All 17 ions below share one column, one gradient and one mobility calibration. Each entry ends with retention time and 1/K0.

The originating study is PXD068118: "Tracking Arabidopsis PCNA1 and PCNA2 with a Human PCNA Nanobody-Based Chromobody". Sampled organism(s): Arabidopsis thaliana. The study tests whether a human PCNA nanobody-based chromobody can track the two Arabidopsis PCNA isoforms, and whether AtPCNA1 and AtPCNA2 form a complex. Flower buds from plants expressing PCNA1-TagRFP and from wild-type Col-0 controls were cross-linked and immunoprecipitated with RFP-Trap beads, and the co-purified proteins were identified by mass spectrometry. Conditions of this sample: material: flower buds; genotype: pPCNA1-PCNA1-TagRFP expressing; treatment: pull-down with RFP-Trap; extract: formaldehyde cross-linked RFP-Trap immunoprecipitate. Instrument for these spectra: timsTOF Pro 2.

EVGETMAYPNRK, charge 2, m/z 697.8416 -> 1/K0 0.959, RT 14.7 min
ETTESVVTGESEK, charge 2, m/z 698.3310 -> 1/K0 0.945, RT 14.3 min
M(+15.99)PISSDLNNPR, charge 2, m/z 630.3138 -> 1/K0 0.936, RT 16.9 min
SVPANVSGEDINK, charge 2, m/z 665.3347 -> 1/K0 0.924, RT 16.8 min
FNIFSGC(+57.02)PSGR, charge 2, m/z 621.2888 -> 1/K0 0.900, RT 43.8 min
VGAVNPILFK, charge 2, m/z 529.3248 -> 1/K0 0.862, RT 49.7 min
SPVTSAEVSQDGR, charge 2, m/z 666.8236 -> 1/K0 0.935, RT 13.9 min
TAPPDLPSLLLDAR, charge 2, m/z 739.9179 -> 1/K0 1.007, RT 70.8 min
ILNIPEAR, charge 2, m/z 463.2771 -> 1/K0 0.800, RT 33.2 min
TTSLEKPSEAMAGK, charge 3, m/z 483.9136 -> 1/K0 0.810, RT 15.7 min
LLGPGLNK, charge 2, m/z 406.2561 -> 1/K0 0.770, RT 24.1 min
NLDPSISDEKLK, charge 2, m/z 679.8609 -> 1/K0 0.983, RT 24.0 min
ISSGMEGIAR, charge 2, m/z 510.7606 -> 1/K0 0.826, RT 19.9 min
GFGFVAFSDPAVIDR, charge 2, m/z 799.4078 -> 1/K0 1.062, RT 70.5 min
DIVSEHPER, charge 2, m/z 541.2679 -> 1/K0 0.864, RT 13.4 min
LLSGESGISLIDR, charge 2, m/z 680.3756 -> 1/K0 0.983, RT 50.9 min
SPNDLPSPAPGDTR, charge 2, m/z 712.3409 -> 1/K0 0.979, RT 19.8 min